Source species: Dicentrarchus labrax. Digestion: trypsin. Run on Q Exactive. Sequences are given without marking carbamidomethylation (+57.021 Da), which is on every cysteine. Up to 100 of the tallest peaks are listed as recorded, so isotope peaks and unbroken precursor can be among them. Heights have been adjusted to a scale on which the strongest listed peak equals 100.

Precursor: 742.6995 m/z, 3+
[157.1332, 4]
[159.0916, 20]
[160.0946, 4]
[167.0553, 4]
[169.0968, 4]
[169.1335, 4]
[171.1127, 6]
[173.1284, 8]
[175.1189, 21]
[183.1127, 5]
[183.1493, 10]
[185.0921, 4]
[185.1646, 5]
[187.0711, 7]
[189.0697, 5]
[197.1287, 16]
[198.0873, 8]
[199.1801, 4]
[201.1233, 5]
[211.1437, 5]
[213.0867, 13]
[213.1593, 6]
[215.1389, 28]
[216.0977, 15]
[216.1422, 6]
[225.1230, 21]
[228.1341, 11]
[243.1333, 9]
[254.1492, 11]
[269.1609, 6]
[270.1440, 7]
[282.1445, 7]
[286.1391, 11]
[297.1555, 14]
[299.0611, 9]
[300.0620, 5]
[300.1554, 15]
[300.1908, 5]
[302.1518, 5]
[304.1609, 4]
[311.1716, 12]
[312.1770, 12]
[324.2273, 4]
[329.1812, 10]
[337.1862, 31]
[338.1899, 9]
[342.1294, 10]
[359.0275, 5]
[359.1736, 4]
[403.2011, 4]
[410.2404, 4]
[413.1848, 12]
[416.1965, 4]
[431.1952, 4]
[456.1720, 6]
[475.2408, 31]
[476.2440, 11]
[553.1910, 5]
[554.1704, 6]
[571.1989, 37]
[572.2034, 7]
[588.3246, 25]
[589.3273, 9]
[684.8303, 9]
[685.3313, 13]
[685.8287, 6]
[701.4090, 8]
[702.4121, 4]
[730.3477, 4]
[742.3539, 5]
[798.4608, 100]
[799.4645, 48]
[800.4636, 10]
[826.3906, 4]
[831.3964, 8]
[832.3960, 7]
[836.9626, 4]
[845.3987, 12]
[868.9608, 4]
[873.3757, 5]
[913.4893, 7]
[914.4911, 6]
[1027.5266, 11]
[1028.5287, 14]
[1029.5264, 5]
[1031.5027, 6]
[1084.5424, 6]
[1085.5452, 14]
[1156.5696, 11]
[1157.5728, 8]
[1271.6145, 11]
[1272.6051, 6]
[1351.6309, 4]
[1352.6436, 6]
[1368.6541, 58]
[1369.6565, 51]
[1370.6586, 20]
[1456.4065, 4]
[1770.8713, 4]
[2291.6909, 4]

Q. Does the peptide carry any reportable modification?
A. No, none.

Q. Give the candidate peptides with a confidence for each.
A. ELGMLNTVPDENDPIIYHR
Certainty: 0.99
Lower-ranked matches: none found

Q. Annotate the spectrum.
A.
* 175.1189 = y1
* 312.1770 = y2
* 475.2408 = y3
* 588.3246 = y4
* 701.4090 = y5
* 798.4608 = y6
* 913.4893 = y7
* 1027.5266 = y8
* 1156.5696 = y9
* 1368.6541 = y11
* 684.8303 = y11(2+)
* 243.1333 = b2
* 300.1554 = b3
* 431.1952 = b4
* 1351.6309 = y11-NH3
* 225.1230 = b2-H2O
* 282.1445 = b3-H2O
* 413.1848 = b4-H2O
* 215.1389 = a2
* 403.2011 = a4
* 169.1335 = internal VP-CO
* 171.1127 = internal LG
* 173.1284 = internal TV-CO
* 183.1127 = internal TV-H2O
* 183.1493 = internal PI-CO
* 185.0921 = internal PD-CO
* 189.0697 = internal GM
* 197.1287 = internal VP
* 198.0873 = internal NT-H2O
* 201.1233 = internal TV
* 211.1437 = internal PI
* 213.0867 = internal PD
* 216.0977 = internal NT
* 228.1341 = internal LN
* 302.1518 = internal LGM
* 311.1716 = internal LNT-H2O
* 324.2273 = internal PII
* 329.1812 = internal LNT
* 342.1294 = internal PDE
* 359.1736 = internal MLN
* 416.1965 = internal GMLN
* 456.1720 = internal PDEN
* 571.1989 = internal PDEND
* 216.1422 = a2 M+1
* 476.2440 = y3 M+1
* 572.2034 = internal PDEND M+1
* 589.3273 = y4 M+1
* 685.3313 = y11(2+) M+1
* 685.8287 = y11(2+) M+2
* 702.4121 = y5 M+1
* 799.4645 = y6 M+1
* 800.4636 = y6 M+2
* 914.4911 = y7 M+1
* 1157.5728 = y9 M+1
* 1352.6436 = y11-NH3 M+1
* 1369.6565 = y11 M+1
* 1370.6586 = y11 M+2

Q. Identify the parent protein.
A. Transmembrane protein 266 (tmem266, A0A8C4GTI0), residues 346 to 364.